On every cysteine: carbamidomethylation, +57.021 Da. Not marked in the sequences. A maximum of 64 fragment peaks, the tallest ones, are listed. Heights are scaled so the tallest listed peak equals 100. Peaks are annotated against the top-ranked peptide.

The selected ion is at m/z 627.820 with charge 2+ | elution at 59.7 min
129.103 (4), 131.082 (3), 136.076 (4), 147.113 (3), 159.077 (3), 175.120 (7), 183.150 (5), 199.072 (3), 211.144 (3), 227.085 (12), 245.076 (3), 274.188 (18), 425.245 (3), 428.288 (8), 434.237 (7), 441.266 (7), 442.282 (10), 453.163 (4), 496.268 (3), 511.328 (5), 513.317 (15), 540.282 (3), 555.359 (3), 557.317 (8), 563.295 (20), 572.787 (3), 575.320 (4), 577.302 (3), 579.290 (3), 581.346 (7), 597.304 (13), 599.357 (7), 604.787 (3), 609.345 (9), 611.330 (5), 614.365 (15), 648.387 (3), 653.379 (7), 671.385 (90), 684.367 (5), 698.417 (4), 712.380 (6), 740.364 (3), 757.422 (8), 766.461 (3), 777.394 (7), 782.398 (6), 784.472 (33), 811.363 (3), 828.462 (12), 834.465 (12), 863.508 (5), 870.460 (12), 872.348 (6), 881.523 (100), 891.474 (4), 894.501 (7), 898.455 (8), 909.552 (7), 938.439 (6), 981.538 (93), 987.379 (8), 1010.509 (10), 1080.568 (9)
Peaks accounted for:
175.120	y1 +R
442.282	y4 +GPI
513.317	y5 +A
614.365	y6 +T
671.385	y7 +G
784.472	y8 +L
881.523	y9 +P
441.266	y9(2+)
563.295	y11(2+) +DE
245.076	b2 +ED
653.379	y7-H2O
766.461	y8-H2O
863.508	y9-H2O
453.163	b4-H2O
131.082	GT-CO internal
159.077	GT internal
183.150	PL-CO internal
211.144	PL internal
Plausible peptides:
#1 EDEPLGTAGPIR, 0.99
Modified residues: none | Residues whose order the peaks leave open: G9-I11

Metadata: The study covers Homo sapiens and Toxoplasma gondii RH. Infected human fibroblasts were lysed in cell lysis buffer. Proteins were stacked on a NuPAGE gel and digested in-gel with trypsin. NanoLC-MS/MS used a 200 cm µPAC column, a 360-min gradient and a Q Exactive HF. The sample: strain: RH AP2XII-1 mAID / AP2XI-2 mAID; material: infected human foreskin fibroblast cells; genotype: AP2XII-1 and AP2XI-2 conditional double knockdown (auxin-inducible degron); treatment: indole-3-acetic acid (AP2 depletion); time: 48 h; medium: DMEM with 10% fetal bovine serum. Proteins were proteolysed with trypsin. Instrument | Q Exactive HF.